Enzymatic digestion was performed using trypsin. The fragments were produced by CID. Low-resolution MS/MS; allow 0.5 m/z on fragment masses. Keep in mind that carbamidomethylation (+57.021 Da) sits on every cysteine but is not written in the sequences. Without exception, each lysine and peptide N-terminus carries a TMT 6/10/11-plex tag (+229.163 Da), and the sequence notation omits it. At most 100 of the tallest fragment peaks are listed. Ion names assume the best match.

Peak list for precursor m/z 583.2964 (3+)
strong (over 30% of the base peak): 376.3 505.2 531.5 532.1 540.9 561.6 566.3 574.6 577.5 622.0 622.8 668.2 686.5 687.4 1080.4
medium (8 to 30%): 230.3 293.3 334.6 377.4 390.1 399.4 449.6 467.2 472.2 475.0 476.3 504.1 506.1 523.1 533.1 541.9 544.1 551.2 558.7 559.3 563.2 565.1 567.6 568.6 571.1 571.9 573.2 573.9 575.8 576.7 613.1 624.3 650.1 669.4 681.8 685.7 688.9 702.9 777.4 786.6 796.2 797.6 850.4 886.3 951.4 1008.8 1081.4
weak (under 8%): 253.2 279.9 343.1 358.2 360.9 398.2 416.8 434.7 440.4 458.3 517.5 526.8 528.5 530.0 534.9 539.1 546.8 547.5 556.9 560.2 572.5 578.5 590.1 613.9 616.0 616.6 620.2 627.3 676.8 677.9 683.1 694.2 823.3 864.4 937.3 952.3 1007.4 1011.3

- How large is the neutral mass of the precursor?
  1746.867 Da, i.e. (m/z − 1.00728) × 3.

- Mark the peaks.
  358.2: y1-H2O
376.3: y1
377.4: y1 M+1
399.4: y4²⁺
449.6: y5²⁺
467.2: b7-H2O²⁺
476.3: b7²⁺
505.2: y2
506.1: y2 M+1
523.1: y6²⁺
540.9: b8²⁺
559.3: b3
560.2: b3 M+1
577.5: parent-H2O³⁺
622.0: b9²⁺
668.2: y3
686.5: b10²⁺ or y10-H2O²⁺
850.4: b6
951.4: b7
952.3: b7 M+1
1080.4: b8
1081.4: b8 M+1

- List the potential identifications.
  EAEGSFTEYEK (confident)

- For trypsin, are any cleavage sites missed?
  Missed cleavages: none.

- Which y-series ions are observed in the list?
  y1, y2, y3, y4, y5 and y6.

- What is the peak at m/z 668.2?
  The ion y3 gives the peak at m/z 668.2; it corresponds to the last 3 residues (YEK), charge 1+.